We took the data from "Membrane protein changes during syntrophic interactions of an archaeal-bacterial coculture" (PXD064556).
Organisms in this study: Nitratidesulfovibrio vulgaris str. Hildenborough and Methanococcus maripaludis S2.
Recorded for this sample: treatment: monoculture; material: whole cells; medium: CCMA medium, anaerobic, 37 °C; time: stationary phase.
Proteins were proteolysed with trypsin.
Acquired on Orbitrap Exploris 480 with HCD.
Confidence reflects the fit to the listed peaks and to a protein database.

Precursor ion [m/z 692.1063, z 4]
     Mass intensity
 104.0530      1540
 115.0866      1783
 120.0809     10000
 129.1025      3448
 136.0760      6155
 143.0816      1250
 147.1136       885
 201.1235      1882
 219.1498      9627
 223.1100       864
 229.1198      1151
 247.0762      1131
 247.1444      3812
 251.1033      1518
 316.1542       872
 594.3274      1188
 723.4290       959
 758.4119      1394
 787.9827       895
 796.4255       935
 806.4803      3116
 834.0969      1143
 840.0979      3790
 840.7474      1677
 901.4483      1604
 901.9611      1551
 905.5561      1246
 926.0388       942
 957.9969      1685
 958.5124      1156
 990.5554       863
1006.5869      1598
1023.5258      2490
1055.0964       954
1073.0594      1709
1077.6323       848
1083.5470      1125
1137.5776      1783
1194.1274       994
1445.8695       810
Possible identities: {"AAYSVEVMLSEFKNIYDTQKETAK": "90%"}
Chemical formula: C123H193N29O41S | Share of listed intensity explained: 51% | Taxon: Methanococcus maripaludis | Order taken from the database: Y3-V5, S10-I15, Y16-A23
Peaks accounted for:
mz,ion
104.0530,Imm-M
115.0866,a2+
120.0809,Imm-F
129.1025,y1-H2O+
136.0760,Imm-Y
143.0816,b2+
147.1136,y1+
201.1235,y2-NH3+
223.1100,internal YS-CO
229.1198,internal VE
251.1033,internal YS
316.1542,internal SVE
901.4483,y15++
957.9969,y16++
1023.5258,y17++
1073.0594,y18++
1083.5470,y9+
1137.5776,y19++
Likely also present: FVMDYEEFEKPVTAATVLVKDGFK (4+), giving b2+ 247.1444, y5+ 594.3274, y7+ 806.4803, y8+ 905.5561, y10+ 1077.6323